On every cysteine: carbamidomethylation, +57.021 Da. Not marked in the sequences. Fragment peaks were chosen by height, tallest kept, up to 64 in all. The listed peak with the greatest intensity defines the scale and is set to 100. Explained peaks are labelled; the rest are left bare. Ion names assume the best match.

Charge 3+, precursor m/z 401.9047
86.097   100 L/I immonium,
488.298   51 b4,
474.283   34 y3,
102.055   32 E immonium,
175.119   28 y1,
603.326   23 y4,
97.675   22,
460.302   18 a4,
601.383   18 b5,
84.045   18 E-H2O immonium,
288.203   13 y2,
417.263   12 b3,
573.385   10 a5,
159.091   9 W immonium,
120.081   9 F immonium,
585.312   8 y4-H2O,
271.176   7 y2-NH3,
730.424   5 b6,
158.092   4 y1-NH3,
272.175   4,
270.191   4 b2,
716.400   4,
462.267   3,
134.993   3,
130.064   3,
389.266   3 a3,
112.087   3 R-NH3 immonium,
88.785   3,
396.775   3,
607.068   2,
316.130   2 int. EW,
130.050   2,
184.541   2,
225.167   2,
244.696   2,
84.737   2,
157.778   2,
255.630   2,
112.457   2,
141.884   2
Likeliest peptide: RLFALEWIR
Confidence in the match: 0.99
Other candidates: none
Modifications: none; Error: -0.1 ppm; Intensity explained: 86%; Bond coverage: 7 of 8; Observed mass: 1202.692 Da

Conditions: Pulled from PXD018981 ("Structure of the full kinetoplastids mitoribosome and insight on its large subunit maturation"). Species in the dataset: Leishmania tarentolae and Trypanosoma cruzi cruzi. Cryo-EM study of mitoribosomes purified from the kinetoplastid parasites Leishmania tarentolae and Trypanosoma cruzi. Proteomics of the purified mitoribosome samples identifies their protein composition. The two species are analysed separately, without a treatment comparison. Proteins were subjected to digestion with trypsin. Peptides were fragmented with HCD and the spectra were recorded on Q Exactive.